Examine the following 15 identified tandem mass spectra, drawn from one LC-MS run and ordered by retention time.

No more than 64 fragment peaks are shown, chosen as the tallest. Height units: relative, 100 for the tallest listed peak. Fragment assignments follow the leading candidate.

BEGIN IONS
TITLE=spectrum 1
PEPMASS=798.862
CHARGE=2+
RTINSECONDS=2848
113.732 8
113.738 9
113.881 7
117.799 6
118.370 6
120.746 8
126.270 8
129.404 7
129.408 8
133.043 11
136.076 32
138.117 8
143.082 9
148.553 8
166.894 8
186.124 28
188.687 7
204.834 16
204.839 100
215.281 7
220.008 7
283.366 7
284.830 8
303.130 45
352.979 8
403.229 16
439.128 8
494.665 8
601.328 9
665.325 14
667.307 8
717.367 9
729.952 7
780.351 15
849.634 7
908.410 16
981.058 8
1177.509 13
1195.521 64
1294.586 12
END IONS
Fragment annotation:
403.23: y3
665.33: y5
780.35: y6
908.41: y7
1195.52: y10
1294.59: y11
303.13: b3
1177.51: y10-H2O
Best hit: TSNVGTEQDFDVER [90%]
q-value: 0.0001

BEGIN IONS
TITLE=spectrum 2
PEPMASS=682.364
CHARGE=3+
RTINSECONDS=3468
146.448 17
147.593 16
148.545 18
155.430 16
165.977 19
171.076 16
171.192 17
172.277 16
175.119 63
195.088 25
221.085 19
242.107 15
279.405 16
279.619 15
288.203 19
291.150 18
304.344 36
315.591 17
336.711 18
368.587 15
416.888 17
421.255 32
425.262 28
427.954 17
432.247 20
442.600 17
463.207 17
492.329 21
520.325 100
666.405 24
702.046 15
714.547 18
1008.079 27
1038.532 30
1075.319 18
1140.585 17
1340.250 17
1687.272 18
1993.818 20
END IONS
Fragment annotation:
175.12: y1
288.20: y2
425.26: y3
666.41: y5
1038.53: y8
195.09: b2
421.26: b4
520.33: b5
492.33: a5
Best hit: HGLIVPSTTTDQELQHIR [90%]
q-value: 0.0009

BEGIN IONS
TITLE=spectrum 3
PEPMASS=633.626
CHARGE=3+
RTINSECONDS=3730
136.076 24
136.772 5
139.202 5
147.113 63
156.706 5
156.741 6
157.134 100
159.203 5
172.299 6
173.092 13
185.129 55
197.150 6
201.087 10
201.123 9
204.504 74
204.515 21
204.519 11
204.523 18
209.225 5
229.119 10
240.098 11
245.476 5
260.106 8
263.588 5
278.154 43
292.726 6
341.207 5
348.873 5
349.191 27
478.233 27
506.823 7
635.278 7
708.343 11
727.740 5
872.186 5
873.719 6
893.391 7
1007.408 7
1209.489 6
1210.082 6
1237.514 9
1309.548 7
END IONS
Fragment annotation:
147.11: y1
278.15: y2
349.19: y3
478.23: y4
708.34: y6
893.39: y15^2
185.13: b2
157.13: a2
173.09: internal AE-CO
201.09: internal AE
201.12: internal VE-CO
229.12: internal VE
136.08: imm Y
Best hit: LAEQAERYDDMVEAMK [90%]
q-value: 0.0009

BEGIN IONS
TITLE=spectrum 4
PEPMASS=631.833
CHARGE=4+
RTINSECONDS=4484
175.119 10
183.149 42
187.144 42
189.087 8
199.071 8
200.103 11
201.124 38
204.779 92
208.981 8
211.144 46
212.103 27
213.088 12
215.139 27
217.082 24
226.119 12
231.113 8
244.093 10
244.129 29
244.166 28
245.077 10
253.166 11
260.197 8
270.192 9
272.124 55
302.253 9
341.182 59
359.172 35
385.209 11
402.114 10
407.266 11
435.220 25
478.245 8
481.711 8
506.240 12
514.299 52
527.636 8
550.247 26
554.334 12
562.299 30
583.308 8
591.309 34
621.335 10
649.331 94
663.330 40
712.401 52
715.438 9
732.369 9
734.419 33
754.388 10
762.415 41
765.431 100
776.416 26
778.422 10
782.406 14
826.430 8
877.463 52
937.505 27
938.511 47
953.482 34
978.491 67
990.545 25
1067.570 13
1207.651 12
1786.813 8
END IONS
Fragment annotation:
260.20: y2
407.27: y3
554.33: y4
765.43: y6
270.19: b2
562.30: b4
649.33: b5
762.42: b6
978.49: b8
253.17: b2-NH3
621.34: a5
734.42: a6
341.18: internal PDK
359.17: internal PNF
506.24: internal PNFF
583.31: internal PDKIE
Best hit: IRYESITDPDKIEAQPNFFIK [90%]
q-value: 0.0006

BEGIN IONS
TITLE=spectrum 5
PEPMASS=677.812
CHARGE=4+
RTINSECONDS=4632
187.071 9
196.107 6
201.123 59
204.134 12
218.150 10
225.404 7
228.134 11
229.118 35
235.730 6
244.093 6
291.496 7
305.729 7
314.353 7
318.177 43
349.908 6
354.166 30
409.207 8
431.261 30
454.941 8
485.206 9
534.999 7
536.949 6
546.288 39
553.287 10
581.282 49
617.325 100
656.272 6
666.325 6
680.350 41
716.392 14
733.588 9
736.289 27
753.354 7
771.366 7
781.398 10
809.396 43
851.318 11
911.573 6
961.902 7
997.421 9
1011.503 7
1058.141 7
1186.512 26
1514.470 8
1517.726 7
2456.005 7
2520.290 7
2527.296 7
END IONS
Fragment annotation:
204.13: y2
318.18: y3
431.26: y4
546.29: y5
617.33: y6
716.39: y7
581.28: b5
680.35: b6
809.40: b7
1186.51: b10
553.29: a5
781.40: a7
187.07: internal DA
201.12: internal VE-CO
228.13: internal LN
229.12: internal VE
Best hit: RGYGFVEFDDYRDADDAVADLNGK [90%]
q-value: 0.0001

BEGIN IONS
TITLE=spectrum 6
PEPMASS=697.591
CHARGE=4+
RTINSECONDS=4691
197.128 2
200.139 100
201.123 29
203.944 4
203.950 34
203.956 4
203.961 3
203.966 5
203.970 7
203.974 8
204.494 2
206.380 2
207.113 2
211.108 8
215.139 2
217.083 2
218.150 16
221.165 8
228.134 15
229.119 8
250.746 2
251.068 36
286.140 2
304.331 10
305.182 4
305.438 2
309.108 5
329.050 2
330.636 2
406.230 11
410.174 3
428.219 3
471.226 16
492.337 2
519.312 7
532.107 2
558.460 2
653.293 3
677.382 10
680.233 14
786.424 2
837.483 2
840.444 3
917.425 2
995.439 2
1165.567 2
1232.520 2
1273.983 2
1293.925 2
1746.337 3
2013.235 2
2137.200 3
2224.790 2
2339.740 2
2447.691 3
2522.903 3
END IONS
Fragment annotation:
218.15: y2
305.18: y3
406.23: y4
519.31: y5
677.38: y7
840.44: y8
228.13: b2
201.12: y2-NH3
211.11: b2-NH3
200.14: a2
197.13: internal TI-H2O
215.14: internal TI
217.08: internal DT
229.12: internal LD
Best hit: NLDDTIDDGRLREEFSAYGTITSAK [90%]
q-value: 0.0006

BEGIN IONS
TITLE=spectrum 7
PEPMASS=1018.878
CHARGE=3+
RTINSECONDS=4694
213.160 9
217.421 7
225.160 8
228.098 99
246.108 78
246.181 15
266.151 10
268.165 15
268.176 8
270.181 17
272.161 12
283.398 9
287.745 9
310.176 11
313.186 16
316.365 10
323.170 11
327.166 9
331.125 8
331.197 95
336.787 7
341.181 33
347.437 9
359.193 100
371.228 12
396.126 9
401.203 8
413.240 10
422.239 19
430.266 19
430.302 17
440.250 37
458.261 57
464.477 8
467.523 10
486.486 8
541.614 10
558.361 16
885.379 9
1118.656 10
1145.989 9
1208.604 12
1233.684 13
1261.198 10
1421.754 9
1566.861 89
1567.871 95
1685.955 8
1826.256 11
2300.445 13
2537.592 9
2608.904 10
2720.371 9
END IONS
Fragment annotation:
246.18: y2
430.30: y4
558.36: y5
1118.66: y10
1233.68: y11
1566.86: y14
246.11: b3
359.19: b4
458.26: b5
228.10: b3-H2O
341.18: b4-H2O
440.25: b5-H2O
331.20: a4
430.27: a5
213.16: internal LV
268.17: internal AVP
270.18: internal GLV
272.16: internal TGL
313.19: internal QAI
331.13: internal DSGA
371.23: internal TGLV
1567.87: y14 13C
Best hit: STGLVIDSGATQTSAVPVHDGYVLQQAIVK [90%]
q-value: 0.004

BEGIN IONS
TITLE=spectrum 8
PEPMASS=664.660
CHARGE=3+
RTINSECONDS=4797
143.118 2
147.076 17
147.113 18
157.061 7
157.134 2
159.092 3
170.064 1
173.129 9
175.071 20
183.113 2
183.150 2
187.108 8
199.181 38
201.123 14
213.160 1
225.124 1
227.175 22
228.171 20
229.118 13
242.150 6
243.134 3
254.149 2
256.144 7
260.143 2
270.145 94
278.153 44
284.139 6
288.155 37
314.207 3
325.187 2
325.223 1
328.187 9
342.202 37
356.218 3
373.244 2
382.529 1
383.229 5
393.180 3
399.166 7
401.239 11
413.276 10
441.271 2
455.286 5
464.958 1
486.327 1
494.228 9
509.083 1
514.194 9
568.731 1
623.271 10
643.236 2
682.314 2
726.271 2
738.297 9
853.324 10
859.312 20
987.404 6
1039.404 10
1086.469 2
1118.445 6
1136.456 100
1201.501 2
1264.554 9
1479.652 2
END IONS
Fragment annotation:
147.11: y1
278.15: y2
393.18: y3
494.23: y4
623.27: y5
738.30: y6
853.32: y7
1039.40: y8
1136.46: y9
568.73: y9^2
1264.55: y10
682.31: y11^2
175.07: b2
288.16: b3
401.24: b4
260.14: y2-H2O
1118.45: y9-H2O
157.06: b2-H2O
270.15: b3-H2O
383.23: b4-H2O
147.08: a2
373.24: a4
173.13: internal SL-CO
183.11: internal SL-H2O
199.18: internal LL-CO
201.12: internal SL
227.18: internal LL
228.17: internal VK
229.12: internal LD
256.14: internal PW-CO
284.14: internal PW
314.21: internal SLL
325.22: internal VKP
328.19: internal LDV
342.20: internal LLD
399.17: internal PWD
441.27: internal LLDV
455.29: internal LLLD
514.19: internal PWDD
643.24: internal PWDDE
159.09: imm W
Best hit: SSLLLDVKPWDDETDMK [99%]
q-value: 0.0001

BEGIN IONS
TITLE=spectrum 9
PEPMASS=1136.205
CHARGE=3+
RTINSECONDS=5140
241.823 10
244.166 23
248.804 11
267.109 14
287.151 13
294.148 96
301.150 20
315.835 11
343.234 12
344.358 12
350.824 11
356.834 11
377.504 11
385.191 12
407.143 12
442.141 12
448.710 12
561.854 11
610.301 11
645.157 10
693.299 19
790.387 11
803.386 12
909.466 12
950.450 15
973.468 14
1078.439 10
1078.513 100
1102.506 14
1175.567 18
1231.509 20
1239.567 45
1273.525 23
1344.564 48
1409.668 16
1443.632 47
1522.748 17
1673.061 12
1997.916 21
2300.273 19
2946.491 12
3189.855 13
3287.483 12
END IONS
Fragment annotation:
294.15: y2
973.47: y8
1102.51: y9
1239.57: y10
803.39: b7
950.45: b8
1078.51: b9
1175.57: b10
1409.67: b12
1522.75: b13
790.39: b14^2
1997.92: b18
343.23: y3-CH4SO
909.47: y8-CH4SO
287.15: b2-NH3
267.11: internal HE
Best hit: FRAPEAMFQPSFLGMESAGIHETTYNSIM(+15.99)K [90%]
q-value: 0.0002

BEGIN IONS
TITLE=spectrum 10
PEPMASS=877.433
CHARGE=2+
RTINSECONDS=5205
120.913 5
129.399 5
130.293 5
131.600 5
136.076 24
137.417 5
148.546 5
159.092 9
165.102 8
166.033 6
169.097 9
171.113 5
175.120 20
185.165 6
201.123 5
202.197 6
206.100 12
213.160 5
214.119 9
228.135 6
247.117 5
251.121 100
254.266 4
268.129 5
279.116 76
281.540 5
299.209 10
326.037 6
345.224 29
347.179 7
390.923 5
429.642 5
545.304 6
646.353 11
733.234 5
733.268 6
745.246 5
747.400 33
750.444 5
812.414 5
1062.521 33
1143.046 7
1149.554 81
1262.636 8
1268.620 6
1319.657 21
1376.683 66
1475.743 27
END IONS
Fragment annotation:
175.12: y1
345.22: y3
545.30: y5
646.35: y6
747.40: y7
1062.52: y9
1149.55: y10
1262.64: y11
1319.66: y12
1376.68: y13
1475.74: y14
279.12: b2
251.12: a2
171.11: internal GL
201.12: internal LS
214.12: internal VGG
228.14: internal GGL
159.09: imm W
Best hit: MFVGGLSWETTAEGLR [99%]
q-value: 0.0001

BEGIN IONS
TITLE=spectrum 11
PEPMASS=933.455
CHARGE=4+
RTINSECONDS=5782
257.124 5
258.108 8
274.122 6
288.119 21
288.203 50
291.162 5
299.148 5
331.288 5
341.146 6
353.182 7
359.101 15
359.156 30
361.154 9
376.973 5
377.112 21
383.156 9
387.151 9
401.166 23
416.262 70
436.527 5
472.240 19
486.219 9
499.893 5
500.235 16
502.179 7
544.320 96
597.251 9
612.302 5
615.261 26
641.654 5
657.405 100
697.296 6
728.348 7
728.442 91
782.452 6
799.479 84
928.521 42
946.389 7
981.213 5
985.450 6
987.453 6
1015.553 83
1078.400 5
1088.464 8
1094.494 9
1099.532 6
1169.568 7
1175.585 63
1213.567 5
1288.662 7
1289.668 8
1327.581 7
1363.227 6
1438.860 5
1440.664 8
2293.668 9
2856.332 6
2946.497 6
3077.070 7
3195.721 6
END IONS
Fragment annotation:
288.20: y2
416.26: y3
544.32: y4
657.41: y5
728.44: y6
799.48: y7
928.52: y8
1015.55: y9
1175.59: y10
1288.66: y11
401.17: b4
500.24: b5
615.26: b6
728.35: b7
985.45: b9
1169.57: b11
782.45: y7-NH3
383.16: b4-H2O
597.25: b6-H2O
472.24: a5
257.12: internal QQ
258.11: internal EQ
274.12: internal LC(+57.02)
288.12: internal SEA
359.10: internal C(+57.02)SE-H2O
359.16: internal VGSD
361.15: internal SLC(+57.02)
377.11: internal C(+57.02)SE
387.15: internal GDDV
486.22: internal DLEQ
1289.67: y11 13C
Best hit: LGDDVDLEQIAAETHGYVGSDVASLC(+57.02)SEAALQQIR [90%]
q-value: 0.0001

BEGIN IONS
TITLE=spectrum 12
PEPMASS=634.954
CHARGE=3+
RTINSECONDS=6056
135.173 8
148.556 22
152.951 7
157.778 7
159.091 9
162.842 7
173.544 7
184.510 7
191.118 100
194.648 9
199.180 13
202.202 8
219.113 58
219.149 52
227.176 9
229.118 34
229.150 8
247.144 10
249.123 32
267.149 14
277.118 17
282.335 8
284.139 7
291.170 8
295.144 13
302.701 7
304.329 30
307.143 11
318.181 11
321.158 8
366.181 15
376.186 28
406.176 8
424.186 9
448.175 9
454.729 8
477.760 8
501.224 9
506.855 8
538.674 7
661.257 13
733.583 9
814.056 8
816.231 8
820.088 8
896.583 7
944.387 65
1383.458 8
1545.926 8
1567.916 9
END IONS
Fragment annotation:
307.14: y2
501.22: y4
661.26: y5
944.39: y7
219.11: b2
366.18: b3
191.12: a2
318.18: internal AFV
376.19: internal FVE
406.18: internal EFF-H2O
424.19: internal EFF
159.09: imm W
Best hit: FAFVEFFAPWC(+57.02)GHC(+57.02)K [90%]
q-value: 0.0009

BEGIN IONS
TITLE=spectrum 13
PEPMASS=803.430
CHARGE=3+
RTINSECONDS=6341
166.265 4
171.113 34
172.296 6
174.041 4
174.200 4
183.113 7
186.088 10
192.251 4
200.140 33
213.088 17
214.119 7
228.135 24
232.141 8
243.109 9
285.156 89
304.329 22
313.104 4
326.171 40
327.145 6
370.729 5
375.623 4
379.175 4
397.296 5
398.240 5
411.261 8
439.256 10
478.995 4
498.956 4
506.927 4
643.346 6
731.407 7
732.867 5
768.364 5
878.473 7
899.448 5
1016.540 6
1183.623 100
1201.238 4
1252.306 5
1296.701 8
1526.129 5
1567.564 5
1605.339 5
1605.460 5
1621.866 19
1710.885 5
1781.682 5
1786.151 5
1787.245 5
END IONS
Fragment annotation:
232.14: y2
731.41: y7
878.47: y8
1183.62: y11
1296.70: y12
1621.87: y15
171.11: b2
285.16: b3
398.24: b4
186.09: internal GQ
200.14: internal NL-CO
213.09: internal PD
214.12: internal VN
228.14: internal NL
243.11: internal GQG
326.17: internal PDL
439.26: internal PDLL
Best hit: AVNLGQGFPDLLPAHFVSEALGR [90%]
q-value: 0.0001

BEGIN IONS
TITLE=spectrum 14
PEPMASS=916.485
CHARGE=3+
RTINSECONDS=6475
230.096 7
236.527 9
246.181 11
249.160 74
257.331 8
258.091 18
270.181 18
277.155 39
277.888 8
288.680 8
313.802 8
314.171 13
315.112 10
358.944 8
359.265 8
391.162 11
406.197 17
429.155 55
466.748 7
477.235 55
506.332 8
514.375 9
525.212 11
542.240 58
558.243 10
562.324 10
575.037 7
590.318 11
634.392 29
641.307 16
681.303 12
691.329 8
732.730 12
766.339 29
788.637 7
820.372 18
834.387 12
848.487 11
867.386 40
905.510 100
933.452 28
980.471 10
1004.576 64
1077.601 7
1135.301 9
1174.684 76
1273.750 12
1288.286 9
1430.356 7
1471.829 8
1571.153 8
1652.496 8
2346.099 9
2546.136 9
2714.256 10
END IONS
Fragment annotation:
246.18: y2
359.27: y3
506.33: y4
634.39: y5
848.49: y7
905.51: y8
1004.58: y9
1174.68: y11
1273.75: y12
277.16: b2
406.20: b3
477.24: b4
590.32: b5
834.39: b7
933.45: b8
249.16: a2
562.32: a5
230.10: internal PC(+57.02)-CO
258.09: internal PC(+57.02)
270.18: internal IVG
314.17: internal IEA
315.11: internal PC(+57.02)G
391.16: internal DQF
429.16: internal PC(+57.02)GN
542.24: internal PC(+57.02)GNI
641.31: internal PC(+57.02)GNIV
Best hit: YIEAIEDVPC(+57.02)GNIVGLVGVDQFLVK [99%]
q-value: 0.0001

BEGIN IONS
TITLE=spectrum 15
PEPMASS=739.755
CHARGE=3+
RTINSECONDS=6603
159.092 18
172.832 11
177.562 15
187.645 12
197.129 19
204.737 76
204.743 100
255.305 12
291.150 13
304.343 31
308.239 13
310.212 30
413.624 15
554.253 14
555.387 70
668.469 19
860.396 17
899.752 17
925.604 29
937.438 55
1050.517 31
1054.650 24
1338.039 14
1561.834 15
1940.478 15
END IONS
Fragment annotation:
555.39: y5
668.47: y6
925.60: y9
1054.65: y10
937.44: b8
1050.52: b9
310.21: internal LPV
Best hit: DRNPPIDELIESGILPVLVK [90%]
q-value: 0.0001

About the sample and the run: Protease used: trypsin. MS/MS acquired on Q Exactive.